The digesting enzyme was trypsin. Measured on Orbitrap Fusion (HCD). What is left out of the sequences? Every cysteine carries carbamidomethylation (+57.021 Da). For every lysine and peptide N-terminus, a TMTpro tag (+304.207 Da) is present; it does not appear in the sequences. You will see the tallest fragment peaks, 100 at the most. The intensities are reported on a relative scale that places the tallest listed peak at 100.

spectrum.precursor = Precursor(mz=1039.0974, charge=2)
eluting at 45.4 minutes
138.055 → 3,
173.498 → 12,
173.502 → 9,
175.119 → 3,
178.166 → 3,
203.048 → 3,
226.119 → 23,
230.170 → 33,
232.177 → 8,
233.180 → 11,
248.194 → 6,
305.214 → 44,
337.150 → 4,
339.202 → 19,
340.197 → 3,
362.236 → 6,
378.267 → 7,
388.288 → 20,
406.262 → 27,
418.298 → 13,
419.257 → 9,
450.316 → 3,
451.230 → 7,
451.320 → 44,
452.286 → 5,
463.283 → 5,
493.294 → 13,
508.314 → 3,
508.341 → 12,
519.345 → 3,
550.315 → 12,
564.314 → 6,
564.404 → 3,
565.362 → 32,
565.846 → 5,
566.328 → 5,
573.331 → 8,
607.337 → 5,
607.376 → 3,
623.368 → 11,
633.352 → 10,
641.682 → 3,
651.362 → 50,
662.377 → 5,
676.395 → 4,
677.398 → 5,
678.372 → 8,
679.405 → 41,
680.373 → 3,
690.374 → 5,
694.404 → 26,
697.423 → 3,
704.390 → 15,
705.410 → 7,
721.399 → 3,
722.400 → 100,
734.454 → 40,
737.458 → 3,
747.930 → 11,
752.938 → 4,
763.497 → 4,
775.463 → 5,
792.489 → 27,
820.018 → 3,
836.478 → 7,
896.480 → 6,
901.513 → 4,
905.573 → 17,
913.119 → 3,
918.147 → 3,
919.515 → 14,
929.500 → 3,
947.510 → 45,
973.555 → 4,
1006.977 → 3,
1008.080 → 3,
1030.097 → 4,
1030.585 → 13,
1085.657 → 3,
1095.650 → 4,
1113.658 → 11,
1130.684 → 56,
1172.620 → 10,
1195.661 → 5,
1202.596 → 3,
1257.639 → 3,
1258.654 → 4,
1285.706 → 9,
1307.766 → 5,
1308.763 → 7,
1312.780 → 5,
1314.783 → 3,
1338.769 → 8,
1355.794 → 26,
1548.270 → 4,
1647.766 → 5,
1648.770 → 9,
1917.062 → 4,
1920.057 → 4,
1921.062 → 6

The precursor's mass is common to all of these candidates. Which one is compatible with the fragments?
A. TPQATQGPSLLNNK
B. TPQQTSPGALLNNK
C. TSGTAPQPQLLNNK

Which one? C, TSGTAPQPQLLNNK. b and y ions matched: 9 for A, 12 for B and 17 for C.

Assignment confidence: firm
Identified fragments: int. PQ 226.12, whole tag 305.21, int. PQL 339.20, a1 378.27, b1 406.26, int. PQPQ 451.23, y1 451.32, int. PQLL 452.29, b2 493.29, b3 550.32, int. PQPQL 564.31, y2 565.36, y7^2 565.85, int. PQLLN 566.33, a4 623.37, b4-18 633.35, b4 651.36, y3-17 662.38, int. PQPQLL 677.40, y3 679.41, int. PQLLNN 680.37, a5 694.40, b5-18 704.39, y10-17^2 705.41, b5 722.40, y4-17 775.46, y4 792.49, y13^2 836.48, y5 905.57, a7 919.52, b7-18 929.50, b7 947.51, prec-18^2 1030.10, prec-17^2 1030.59, y7-17 1113.66, y7 1130.68, b9 1172.62, b10 1285.71, y9-17 1338.77, y9 1355.79